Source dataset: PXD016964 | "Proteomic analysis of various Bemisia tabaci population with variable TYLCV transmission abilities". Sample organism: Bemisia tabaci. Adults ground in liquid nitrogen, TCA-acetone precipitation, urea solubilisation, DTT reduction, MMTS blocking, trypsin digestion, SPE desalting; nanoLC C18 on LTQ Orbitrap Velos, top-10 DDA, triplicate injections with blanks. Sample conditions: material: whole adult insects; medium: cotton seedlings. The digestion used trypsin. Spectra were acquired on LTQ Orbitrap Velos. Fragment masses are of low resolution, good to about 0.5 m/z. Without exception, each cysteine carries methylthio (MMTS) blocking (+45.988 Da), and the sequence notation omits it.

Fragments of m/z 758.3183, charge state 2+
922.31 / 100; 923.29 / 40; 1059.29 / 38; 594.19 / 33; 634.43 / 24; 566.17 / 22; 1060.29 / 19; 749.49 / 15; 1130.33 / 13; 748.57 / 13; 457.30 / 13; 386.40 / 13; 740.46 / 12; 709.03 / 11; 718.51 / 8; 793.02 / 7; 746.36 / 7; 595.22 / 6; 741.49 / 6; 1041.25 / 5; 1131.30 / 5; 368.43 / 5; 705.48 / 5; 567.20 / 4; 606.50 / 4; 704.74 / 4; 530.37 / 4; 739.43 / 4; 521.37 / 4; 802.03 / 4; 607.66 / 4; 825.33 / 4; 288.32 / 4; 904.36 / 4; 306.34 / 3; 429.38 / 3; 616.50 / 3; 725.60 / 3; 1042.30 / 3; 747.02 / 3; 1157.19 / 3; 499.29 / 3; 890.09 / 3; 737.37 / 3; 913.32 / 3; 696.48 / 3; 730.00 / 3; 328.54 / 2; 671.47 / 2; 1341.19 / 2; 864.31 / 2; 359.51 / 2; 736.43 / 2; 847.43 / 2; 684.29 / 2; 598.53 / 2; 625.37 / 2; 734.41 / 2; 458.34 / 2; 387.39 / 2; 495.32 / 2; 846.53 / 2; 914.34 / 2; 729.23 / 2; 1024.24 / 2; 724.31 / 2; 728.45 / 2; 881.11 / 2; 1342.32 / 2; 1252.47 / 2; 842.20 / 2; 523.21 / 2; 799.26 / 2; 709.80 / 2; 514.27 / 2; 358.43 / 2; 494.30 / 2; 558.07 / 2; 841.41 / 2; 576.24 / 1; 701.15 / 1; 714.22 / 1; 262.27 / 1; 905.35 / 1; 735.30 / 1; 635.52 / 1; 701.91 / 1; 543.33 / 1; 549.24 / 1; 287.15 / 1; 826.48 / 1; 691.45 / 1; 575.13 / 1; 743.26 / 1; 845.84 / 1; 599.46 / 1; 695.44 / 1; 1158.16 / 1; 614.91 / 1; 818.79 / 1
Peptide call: VCHAHPTCSEALR 99%
PTMs: only the fixed ones
Formula: C60H98N20O18S4
Calculated mass: 1514.6251 Da
Precursor mass error: -2.0 ppm
Order not shown by the fragments: T7-E10, L12-R13
Fragment annotation:
y2	288.32
b3	386.40
b3 isotope	387.39
b4	457.30
b4 isotope	458.34
y9^2+	530.37
a5	566.17
b5	594.19
b5 isotope	595.22
y11^2+	634.43
y12^2+	709.03
precursor-H2O^2+	749.49
y7	825.33
y7 isotope	826.48
y8-H2O	904.36
a8	913.32
y8	922.31
y8 isotope	923.29
y9	1059.29
y9 isotope	1060.29
y10	1130.33
y10 isotope	1131.30
b10	1157.19
b10 isotope	1158.16